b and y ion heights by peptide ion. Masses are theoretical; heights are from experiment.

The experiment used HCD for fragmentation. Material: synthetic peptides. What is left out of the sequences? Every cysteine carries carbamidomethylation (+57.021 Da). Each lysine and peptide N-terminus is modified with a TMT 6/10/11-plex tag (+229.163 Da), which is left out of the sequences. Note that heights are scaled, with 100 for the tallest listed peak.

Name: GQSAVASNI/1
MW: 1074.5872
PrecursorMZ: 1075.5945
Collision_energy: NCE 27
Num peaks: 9
287.192 4 b1
415.250 16 b2
502.282 16 b3
573.319 49 b4
672.388 100 b5
743.425 75 b6
789.410 2 y8
830.457 40 b7
944.500 38 b8

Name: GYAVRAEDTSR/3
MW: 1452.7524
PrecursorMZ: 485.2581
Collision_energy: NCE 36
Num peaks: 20
175.119 25 y1
262.151 4 y2
287.192 3 b1
363.199 62 y3
388.734 15 b5++
417.707 2 y7++
424.253 2 b6++
450.255 15 b2
467.241 2 y8++
478.226 18 y4
488.774 15 b7++
502.760 3 y9++
521.292 48 b3
546.288 100 b8++
584.291 3 y10++
596.812 14 b9++
607.268 12 y5
620.361 12 b4
640.328 20 b10++
678.305 25 y6

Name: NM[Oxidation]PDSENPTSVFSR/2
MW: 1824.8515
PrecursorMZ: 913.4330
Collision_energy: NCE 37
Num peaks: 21
175.119 35 y1
262.151 9 y2
344.213 100 b1
409.219 15 y3
491.249 18 b2
508.288 9 y4
595.320 14 y5
668.312 2 y12++
696.367 4 y6
703.328 7 b4
790.360 2 b5
793.420 34 y7
907.463 32 y8
919.403 5 b6
1033.446 15 b7
1036.506 10 y9
1123.538 73 y10
1238.565 7 y11
1318.578 6 b10
1335.618 46 y12
1482.653 1 y13